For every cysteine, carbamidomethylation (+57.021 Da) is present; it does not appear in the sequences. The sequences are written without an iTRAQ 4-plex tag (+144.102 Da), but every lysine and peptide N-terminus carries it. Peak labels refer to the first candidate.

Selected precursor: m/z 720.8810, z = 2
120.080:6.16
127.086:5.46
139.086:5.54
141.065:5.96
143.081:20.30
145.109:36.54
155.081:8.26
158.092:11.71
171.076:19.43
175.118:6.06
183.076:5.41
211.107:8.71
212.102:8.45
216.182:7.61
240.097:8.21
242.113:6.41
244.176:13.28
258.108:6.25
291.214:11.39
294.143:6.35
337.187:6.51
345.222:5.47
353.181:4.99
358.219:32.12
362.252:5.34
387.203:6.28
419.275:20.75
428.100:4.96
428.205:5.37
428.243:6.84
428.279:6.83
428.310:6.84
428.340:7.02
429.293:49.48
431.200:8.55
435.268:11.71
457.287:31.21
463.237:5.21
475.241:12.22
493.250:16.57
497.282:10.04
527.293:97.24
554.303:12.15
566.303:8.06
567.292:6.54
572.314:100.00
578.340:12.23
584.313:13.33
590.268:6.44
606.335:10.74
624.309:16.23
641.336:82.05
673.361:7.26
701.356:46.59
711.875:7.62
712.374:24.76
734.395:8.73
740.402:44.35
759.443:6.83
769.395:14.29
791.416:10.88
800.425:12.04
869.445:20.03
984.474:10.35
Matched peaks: 175.12 = y1; 345.22 = y3; 527.29 = y5; 584.31 = y6; 641.34 = y7; 740.40 = y8; 869.45 = y9; 984.47 = y10; 244.18 = b1; 358.22 = b2; 457.29 = b3; 572.31 = b4; 701.36 = b5; 800.43 = b6; 158.09 = y1-NH3; 566.30 = y6-H2O; 567.29 = y6-NH3; 624.31 = y7-NH3; 554.30 = b4-H2O; 216.18 = a1; 429.29 = a3; 673.36 = a5; 711.88 = precursor-H2O++; 155.08 = internal E(-18.01)A-CO; 183.08 = internal E(-18.01)A; 240.10 = internal GE(-18.01)A; 353.18 = internal GE(-18.01)AL; 145.11 = intact tag
Peptide call: VNVDEVGGE(-18.01)ALGR
ID confidence: fairly high
Modifications: dehydration on E9
Share of listed intensity explained: 67%
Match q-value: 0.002
Protein: Hemoglobin subunit beta (HBB, P68871)
Protein's organism: Homo sapiens
Stretches of unproven order: E9-A10, L11-G12

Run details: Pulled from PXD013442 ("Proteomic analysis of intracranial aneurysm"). The origin of the sample is Homo sapiens. Sample conditions: material: brain vessel tissue; groups in itraq mix: control and three intracranial aneurysm subgroups (pooled). The protease here was trypsin. Acquisition details: instrument LTQ Orbitrap, fragmentation HCD.